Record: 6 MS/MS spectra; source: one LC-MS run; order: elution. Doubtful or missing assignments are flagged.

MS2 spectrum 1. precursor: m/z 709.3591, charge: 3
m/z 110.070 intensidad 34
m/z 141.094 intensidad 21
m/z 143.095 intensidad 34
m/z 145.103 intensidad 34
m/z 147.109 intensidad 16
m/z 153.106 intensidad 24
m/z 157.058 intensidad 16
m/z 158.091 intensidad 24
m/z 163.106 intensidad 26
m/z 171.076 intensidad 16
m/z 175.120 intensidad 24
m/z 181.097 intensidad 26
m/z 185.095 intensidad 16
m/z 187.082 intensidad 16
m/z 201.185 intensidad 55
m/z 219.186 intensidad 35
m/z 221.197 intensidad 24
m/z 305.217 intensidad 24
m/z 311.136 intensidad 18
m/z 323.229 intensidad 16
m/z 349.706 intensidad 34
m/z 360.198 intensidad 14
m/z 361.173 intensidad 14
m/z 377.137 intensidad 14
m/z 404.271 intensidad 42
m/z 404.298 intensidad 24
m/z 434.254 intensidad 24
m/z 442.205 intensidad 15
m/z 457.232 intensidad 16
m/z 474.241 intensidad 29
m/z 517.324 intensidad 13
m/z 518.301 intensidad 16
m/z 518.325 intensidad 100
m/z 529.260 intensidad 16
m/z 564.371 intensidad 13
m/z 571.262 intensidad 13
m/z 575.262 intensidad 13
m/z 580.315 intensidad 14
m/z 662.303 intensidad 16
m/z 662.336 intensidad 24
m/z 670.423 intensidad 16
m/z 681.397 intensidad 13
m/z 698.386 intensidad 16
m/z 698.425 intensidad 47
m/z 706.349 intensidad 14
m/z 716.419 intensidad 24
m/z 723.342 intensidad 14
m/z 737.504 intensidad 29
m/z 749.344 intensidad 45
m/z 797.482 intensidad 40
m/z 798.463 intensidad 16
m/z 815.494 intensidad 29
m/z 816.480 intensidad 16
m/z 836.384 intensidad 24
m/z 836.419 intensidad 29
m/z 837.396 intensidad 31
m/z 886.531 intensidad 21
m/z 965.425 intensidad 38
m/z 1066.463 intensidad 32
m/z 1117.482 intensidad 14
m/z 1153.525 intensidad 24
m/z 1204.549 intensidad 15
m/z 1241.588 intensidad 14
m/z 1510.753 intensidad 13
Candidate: [iTRAQ8plex]-VNPTVASSTESSSTNANR
Reliability: 0.99
Not ruled out: none
Calculated monoisotopic mass: 2125.0554 Da
Backbone bonds with an ion: 12 of 17
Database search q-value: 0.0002
Species: Arachis hypogaea
Order taken from the database: V1-N2, P3-T4, S12-T14, A16-N17
Ions assigned:
158.09	y1-NH3
175.12	y1
360.20	y3
474.24	y4
518.33	b2
698.43	b4-H2O
716.42	b4
749.34	y7
797.48	b5-H2O
798.46	b5-NH3
815.49	b5
836.38	y8
886.53	b6
965.43	y9
1066.46	y10
1153.53	y11

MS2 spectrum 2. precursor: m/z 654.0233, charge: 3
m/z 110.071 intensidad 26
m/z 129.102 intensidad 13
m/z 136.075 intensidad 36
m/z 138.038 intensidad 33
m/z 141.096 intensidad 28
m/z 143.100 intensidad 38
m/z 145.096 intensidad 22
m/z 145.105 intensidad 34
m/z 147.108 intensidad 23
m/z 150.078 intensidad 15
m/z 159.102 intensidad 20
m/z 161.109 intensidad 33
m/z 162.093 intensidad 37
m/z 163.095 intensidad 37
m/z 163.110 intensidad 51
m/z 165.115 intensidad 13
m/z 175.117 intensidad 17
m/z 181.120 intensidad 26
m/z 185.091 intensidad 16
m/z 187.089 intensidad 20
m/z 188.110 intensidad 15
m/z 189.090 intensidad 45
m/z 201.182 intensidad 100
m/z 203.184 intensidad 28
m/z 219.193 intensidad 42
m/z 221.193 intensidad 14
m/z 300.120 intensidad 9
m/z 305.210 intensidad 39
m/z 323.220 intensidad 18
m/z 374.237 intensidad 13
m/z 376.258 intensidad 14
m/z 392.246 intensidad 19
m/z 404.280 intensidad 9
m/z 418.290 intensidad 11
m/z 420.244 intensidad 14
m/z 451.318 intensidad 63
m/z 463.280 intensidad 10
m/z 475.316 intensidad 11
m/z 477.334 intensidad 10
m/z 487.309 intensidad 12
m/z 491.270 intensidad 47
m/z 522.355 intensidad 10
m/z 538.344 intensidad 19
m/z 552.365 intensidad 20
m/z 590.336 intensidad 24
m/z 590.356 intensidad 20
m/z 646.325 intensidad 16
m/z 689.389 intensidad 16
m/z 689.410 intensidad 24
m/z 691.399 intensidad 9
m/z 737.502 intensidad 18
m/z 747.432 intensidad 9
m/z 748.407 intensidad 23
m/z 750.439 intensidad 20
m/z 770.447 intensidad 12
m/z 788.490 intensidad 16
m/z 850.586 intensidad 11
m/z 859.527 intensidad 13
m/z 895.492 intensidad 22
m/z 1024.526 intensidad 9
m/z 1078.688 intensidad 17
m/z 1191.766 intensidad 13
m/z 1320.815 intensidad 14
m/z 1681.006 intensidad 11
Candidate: [iTRAQ8plex]-SLENFEVSPDSK[iTRAQ8plex]
Reliability: 0.90
Not ruled out: none
Calculated monoisotopic mass: 1959.0410 Da
Backbone bonds with an ion: 7 of 11
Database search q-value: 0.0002
Order taken from the database: L2-N4, V7-S8, P9-D10
Ions assigned:
305.21	tag ion
392.25	b1
451.32	y1
477.33	a2
487.31	b2-H2O
538.34	y2
748.41	b4
750.44	y4
895.49	b5
1024.53	b6

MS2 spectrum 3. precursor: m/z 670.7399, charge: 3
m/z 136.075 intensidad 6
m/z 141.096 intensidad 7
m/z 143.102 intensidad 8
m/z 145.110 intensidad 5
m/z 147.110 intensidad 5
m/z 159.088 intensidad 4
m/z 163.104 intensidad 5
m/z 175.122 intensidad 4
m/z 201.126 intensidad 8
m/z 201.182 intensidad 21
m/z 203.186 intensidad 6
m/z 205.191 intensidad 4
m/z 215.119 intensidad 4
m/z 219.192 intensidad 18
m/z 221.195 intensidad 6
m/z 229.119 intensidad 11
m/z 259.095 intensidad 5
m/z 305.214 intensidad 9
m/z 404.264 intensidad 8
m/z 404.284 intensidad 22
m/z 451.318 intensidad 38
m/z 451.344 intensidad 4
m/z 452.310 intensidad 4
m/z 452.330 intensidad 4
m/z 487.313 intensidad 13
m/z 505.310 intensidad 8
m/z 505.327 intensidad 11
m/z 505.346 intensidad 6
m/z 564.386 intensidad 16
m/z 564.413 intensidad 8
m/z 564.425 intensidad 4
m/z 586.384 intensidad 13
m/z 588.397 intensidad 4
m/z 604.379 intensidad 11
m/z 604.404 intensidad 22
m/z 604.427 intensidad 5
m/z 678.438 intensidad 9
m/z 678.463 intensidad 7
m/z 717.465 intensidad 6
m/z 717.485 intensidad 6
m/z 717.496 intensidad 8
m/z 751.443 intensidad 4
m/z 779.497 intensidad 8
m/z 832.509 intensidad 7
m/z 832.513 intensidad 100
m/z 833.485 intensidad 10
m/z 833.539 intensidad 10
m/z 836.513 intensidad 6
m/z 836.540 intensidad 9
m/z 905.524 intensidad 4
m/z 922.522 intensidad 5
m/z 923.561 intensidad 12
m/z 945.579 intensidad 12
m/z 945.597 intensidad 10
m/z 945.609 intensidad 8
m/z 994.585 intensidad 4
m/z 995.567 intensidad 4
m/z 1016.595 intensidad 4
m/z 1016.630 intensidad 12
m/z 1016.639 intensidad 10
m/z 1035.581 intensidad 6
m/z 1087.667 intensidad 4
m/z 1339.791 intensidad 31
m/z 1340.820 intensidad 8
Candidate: [iTRAQ8plex]-VTVLDLAASGTNLK[iTRAQ8plex]
Reliability: 0.99
Not ruled out: none
Calculated monoisotopic mass: 2009.1982 Da
Backbone bonds with an ion: 13 of 13
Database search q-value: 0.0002
Order taken from the database: none
Ions assigned:
305.21	tag ion
404.28	b1
451.32	y1
487.31	b2-H2O
505.33	b2
564.41	y2
586.38	b3-H2O
604.40	b3
678.44	y3
717.49	b4
779.50	y4
832.51	b5
836.51	y5
905.52	y6-H2O
923.56	y6
945.60	b6
994.59	y7
1016.63	b7
1087.67	b8

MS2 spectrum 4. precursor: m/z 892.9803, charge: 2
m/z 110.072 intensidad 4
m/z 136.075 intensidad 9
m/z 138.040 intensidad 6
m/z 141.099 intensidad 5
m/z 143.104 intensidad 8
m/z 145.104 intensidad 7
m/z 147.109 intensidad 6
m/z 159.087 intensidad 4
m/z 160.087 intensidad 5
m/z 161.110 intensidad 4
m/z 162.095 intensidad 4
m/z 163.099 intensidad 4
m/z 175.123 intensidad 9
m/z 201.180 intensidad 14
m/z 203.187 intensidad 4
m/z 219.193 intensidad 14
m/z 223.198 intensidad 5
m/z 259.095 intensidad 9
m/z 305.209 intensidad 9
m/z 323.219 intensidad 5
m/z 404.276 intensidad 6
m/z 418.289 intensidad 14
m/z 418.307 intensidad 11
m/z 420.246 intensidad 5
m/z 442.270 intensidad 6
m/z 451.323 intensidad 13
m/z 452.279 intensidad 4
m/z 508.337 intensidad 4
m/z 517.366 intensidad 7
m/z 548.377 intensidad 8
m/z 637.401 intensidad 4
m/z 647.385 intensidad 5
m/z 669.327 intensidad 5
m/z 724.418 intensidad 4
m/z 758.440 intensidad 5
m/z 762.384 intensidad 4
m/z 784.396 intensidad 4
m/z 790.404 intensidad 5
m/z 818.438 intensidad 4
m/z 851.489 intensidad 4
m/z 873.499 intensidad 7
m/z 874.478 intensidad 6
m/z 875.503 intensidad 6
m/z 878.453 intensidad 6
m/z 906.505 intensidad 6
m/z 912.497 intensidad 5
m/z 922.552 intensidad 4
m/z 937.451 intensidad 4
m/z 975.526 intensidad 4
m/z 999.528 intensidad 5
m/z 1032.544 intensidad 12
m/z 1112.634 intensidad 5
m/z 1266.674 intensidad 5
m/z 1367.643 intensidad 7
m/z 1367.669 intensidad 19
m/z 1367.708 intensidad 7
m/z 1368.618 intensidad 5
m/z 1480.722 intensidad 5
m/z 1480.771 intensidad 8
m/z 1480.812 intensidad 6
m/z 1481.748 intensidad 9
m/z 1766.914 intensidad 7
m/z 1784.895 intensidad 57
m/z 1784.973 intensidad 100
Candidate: [iTRAQ8plex]-ITFMDSIQELQR
Reliability: 0.65
Not ruled out: none
Ions assigned:
418.29	b1
912.50	b5
999.53	b6
1367.67	y11

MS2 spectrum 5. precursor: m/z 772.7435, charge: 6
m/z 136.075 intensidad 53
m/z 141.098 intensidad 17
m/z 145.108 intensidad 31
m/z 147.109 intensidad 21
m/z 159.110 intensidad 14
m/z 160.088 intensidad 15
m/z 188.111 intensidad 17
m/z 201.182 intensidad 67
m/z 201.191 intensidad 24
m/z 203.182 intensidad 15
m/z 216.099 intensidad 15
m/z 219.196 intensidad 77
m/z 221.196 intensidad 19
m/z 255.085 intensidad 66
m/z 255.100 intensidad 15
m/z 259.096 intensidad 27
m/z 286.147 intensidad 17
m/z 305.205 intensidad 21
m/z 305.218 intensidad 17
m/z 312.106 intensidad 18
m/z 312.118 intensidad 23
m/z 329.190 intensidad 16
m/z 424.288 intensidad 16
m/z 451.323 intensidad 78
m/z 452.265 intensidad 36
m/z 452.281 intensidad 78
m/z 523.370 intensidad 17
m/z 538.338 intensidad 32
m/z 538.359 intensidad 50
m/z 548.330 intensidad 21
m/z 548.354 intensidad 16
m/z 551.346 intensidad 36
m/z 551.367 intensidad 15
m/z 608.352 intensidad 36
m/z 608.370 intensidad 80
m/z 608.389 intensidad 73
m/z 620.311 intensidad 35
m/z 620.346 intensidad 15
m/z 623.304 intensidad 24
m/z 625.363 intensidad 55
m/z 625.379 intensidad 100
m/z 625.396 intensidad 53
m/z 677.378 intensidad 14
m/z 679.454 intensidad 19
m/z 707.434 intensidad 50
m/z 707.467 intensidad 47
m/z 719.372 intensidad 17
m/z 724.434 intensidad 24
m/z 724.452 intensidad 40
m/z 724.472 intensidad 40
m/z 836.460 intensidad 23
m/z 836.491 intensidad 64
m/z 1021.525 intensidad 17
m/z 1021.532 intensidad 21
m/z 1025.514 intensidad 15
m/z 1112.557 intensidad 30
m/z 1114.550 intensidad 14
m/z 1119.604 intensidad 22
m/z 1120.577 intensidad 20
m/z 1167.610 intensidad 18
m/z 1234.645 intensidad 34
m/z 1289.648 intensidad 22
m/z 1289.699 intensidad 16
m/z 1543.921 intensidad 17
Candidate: [iTRAQ8plex]-FVGVEFDSYSNSEFK[iTRAQ8plex]DPPYQHIGIDVNTLVSSK[iTRAQ8plex]
Reliability: 0.90
Not ruled out: none
Calculated monoisotopic mass: 4630.4000 Da
Backbone bonds with an ion: 9 of 32
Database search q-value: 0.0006
Species: Arachis hypogaea
Order taken from the database: F6-L29
Ions assigned:
136.08	imm. Y
424.29	a1
451.32	y1
452.28	b1
538.36	y2
551.35	b2
608.35	y3-NH3
608.37	b3
625.36	y9-NH3^2
625.38	y3
707.43	b4
724.45	y4
836.49	b5
1167.61	b8-H2O

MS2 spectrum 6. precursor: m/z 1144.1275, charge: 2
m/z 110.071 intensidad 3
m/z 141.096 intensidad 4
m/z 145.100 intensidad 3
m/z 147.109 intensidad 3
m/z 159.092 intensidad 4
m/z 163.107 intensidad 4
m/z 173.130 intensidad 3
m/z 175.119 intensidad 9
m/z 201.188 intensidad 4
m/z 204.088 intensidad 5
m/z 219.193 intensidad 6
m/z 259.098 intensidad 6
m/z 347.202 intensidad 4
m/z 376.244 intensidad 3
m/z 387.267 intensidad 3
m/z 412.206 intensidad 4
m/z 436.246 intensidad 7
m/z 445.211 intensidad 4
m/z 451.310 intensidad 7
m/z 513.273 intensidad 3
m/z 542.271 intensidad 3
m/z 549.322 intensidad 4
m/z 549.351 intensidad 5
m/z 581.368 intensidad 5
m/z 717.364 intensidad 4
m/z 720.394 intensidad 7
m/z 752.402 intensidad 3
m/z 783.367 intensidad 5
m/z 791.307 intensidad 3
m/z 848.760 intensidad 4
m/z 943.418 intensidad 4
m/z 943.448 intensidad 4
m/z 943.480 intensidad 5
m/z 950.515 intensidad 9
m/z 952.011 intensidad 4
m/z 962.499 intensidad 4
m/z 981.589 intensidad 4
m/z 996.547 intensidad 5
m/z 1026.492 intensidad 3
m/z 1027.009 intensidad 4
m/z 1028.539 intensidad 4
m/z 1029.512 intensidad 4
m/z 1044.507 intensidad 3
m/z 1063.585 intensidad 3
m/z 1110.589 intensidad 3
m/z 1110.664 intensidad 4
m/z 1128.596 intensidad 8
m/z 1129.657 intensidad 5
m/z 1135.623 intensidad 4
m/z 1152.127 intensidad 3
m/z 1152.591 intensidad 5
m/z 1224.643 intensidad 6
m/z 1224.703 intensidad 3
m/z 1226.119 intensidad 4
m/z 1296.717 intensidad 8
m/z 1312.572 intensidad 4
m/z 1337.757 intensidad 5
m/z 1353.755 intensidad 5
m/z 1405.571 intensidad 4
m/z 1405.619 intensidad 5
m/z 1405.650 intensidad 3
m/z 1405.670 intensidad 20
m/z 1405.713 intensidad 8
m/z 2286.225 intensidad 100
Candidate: [iTRAQ8plex]-MLISFVDNLPTGDEK[iTRAQ8plex]
Reliability: 0.90
Not ruled out: none
Calculated monoisotopic mass: 2286.2391 Da
Backbone bonds with an ion: 7 of 14
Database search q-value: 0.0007
Order taken from the database: I3-D7, P10-T11, G12-E14
Ions assigned:
436.25	b1
451.31	y1
549.32	b2
752.40	y4
950.52	y6
1063.59	y7
1110.59	b7
1135.62	p-NH3^2
1224.64	b8
1337.76	b9

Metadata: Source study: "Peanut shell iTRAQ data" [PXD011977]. The biological source of the sample is Arachis hypogaea. Conditions of this sample: run type: fraction series; material: shell; extract: high-pH reversed-phase peptide fraction; itraq channels: mixed treatment conditions. Proteins were subjected to digestion with trypsin. Acquired on TripleTOF 5600.